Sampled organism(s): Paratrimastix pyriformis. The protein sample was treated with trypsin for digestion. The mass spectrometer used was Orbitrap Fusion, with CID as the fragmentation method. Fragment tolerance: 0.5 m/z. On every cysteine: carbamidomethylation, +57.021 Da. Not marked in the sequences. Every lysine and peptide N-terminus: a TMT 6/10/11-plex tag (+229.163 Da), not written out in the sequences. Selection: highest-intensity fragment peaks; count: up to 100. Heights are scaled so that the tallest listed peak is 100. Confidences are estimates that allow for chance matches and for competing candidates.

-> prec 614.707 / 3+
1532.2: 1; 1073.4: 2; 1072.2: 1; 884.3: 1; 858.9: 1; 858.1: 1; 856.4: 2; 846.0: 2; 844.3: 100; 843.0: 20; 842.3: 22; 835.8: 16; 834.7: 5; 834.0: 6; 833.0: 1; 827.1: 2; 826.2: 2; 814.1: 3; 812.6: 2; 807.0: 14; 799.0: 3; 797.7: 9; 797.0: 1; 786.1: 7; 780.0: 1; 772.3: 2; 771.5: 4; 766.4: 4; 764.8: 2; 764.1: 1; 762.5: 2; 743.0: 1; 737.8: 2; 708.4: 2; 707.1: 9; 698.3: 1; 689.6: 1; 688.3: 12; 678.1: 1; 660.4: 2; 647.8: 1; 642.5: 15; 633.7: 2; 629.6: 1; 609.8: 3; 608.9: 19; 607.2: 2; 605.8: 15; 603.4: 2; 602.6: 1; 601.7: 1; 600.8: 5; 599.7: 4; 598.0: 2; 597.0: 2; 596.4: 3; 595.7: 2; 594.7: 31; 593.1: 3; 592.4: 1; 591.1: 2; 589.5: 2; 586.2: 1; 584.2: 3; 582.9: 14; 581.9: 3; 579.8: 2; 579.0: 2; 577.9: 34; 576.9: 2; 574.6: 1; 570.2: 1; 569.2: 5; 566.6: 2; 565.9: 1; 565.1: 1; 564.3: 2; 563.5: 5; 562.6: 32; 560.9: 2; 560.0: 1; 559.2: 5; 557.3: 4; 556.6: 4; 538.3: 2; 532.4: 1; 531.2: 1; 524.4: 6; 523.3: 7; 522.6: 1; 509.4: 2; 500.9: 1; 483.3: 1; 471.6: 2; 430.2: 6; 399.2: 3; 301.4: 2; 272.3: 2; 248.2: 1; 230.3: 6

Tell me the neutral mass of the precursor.
Multiplying (m/z − 1.00728) by 3 gives a neutral mass of 1841.099 Da.

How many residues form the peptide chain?
10 amino acid residues.

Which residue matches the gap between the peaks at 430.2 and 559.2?
Observed 129.0, residue mass 129.0, matched to glutamate (E).

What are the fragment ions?
797.7,y5
399.2,y5++
577.9,y6++
642.5,y7++
707.1,y8++
771.5,y9++
430.2,b2
559.2,b3
688.3,b4
523.3,b5++
786.1,b8++
834.7,b9++
762.5,y9-H2O++
562.6,b6-H2O++
660.4,a4
608.9,precursor-H2O+++

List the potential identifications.
AEEEKPAKPR
Certainty: 99%

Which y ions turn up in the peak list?
y5, y6, y7, y8 and y9.

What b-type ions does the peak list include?
b2, b3, b4, b5, b8 and b9.

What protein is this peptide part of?
Alpha/beta-glucosidase agdc (PAPYR_7797, A0ABQ8UG69), residues 604 to 613.